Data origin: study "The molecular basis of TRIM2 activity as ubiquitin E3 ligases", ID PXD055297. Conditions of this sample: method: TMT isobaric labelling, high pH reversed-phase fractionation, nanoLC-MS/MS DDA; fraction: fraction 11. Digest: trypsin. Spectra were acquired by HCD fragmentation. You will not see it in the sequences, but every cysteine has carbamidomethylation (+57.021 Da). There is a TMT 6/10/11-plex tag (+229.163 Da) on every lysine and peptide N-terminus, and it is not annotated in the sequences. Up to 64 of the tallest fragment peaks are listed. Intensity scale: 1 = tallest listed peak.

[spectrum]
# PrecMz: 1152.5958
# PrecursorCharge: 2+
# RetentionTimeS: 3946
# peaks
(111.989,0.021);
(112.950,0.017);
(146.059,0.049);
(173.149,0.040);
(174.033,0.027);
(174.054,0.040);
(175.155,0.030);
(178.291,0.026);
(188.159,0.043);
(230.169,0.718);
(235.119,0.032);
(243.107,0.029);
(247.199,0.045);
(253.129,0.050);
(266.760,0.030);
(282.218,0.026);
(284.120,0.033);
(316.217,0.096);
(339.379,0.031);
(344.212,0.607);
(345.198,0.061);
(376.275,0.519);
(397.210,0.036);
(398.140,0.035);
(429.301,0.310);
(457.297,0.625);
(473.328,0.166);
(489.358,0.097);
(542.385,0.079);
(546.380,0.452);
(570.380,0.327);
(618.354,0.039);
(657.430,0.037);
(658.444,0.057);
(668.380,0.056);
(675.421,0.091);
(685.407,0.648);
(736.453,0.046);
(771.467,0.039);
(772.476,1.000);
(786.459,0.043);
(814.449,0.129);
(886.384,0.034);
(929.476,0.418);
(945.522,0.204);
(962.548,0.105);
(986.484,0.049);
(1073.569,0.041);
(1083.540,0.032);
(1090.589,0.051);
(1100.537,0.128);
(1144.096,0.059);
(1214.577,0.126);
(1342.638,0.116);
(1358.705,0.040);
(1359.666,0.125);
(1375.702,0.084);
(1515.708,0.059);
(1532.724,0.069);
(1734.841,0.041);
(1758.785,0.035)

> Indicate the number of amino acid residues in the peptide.
16 residues.

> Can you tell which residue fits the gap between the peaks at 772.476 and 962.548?
The residue matching the gap of 190.072 is tryptophan (W) with oxidation to kynurenine, residue mass 190.074.

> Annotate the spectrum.
376.275 y1, 489.358 y2, 546.380 y3, 675.421 y4, 772.476 y5, 962.548 y6, 1375.702 y10, 344.212 b1, 457.297 b2, 570.380 b3, 685.407 b4, 814.449 b5, 929.476 b6, 1100.537 b8, 1214.577 b9, 1342.638 b10, 1532.724 b11, 945.522 y6-NH3, 1073.569 y7-NH3, 668.380 b4-NH3, 316.217 a1, 429.301 a2, 542.385 a3, 243.107 int. NQ, 397.210 int. PEGL, 230.169 cleaved tag

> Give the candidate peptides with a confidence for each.
NLIDEDGNNQW[Trp->Kynurenin]PEGLK
P(correct): 90%

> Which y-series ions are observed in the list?
y1, y2, y3, y4, y5, y6 and y10.

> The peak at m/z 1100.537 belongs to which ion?
m/z 1100.537 corresponds to b8, i.e. the first 8 residues (NLIDEDGN), charge 1+.